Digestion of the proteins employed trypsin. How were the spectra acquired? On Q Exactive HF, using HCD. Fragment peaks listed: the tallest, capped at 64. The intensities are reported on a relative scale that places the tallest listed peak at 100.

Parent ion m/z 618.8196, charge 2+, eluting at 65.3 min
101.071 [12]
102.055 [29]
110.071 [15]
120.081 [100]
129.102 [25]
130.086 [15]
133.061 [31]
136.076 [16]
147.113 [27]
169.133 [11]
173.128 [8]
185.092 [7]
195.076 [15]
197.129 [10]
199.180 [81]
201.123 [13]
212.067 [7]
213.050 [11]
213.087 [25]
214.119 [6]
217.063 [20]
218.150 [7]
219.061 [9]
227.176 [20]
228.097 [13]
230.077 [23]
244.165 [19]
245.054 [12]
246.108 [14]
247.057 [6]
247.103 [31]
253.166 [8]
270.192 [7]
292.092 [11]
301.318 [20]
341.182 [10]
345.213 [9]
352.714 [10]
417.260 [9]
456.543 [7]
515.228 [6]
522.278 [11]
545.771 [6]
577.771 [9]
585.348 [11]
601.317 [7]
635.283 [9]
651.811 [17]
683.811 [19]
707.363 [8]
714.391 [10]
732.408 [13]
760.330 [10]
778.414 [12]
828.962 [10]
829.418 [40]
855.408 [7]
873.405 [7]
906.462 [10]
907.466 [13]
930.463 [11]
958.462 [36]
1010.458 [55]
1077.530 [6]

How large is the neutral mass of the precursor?
From (m/z − 1.00728) × 2 we get 1235.625 Da.

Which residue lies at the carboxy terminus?
K = lysine.

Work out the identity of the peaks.
- 120.081: immonium F
- 199.180: a2
- 1010.458: y9
- 102.055: immonium E
- 147.113: y1
- 129.102: y1-H2O
- 227.176: b2
- 244.165: y2
- 130.086: y1-NH3
- 778.414: y7
- 345.213: y3
- 707.363: y6

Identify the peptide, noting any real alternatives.
LICEATNFTPK (confidence 0.99)

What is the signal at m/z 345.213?
m/z 345.213 is assigned as y3, that is, the last 3 residues (TPK), charge 1+.